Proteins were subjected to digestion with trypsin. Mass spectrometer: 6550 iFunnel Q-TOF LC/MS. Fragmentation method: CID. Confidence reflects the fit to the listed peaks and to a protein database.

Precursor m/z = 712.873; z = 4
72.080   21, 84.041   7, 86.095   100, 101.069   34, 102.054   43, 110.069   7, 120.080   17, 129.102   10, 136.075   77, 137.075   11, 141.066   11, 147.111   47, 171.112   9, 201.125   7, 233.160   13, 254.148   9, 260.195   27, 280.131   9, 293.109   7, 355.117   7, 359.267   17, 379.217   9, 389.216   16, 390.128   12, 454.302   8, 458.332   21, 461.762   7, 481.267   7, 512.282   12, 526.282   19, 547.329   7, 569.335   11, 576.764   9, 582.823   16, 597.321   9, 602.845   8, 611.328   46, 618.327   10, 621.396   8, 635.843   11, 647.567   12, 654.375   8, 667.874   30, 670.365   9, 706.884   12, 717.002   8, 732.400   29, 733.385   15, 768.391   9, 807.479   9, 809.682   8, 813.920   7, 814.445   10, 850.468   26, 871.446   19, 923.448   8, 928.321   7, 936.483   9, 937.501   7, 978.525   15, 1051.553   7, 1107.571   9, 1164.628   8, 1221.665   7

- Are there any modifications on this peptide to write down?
  No, none.

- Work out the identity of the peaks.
  86.095 -> L/I immonium, 136.075 -> Y immonium, 147.111 -> y1+, 611.328 -> b11++, 102.054 -> E immonium, 667.874 -> b12++, 732.400 -> b13++, 260.195 -> y2+, 850.468 -> y7+, 72.080 -> V immonium, 458.332 -> y4+, 526.282 -> b9++, 871.446 -> b15++, 359.267 -> y3+, 120.080 -> F immonium, 582.823 -> b10++, 978.525 -> y8+, 129.102 -> y1-H2O+, 1107.571 -> y9+, 807.479 -> b7+, 171.112 -> internal LG, 1164.628 -> b10+, 621.396 -> y5+, 110.069 -> H immonium, 813.920 -> b14++, 547.329 -> b5+, 1051.553 -> b9+, 1221.665 -> b11+, 461.762 -> b8++

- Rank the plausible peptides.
  KPAHIFLDELGIEYDEQDNYVVIK (high)

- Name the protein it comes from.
  Thiamine thiazole synthase, chloroplastic (THI1, W9S2E9, Morus notabilis), residues 140 to 163.

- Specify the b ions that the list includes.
  b5, b7, b8, b9, b10, b11, b12, b13, b14 and b15.

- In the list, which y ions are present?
  y1, y2, y3, y4, y5, y7, y8 and y9.

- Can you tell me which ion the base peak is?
  It is L/I immonium at m/z 86.095: the immonium ion of leucine or isoleucine.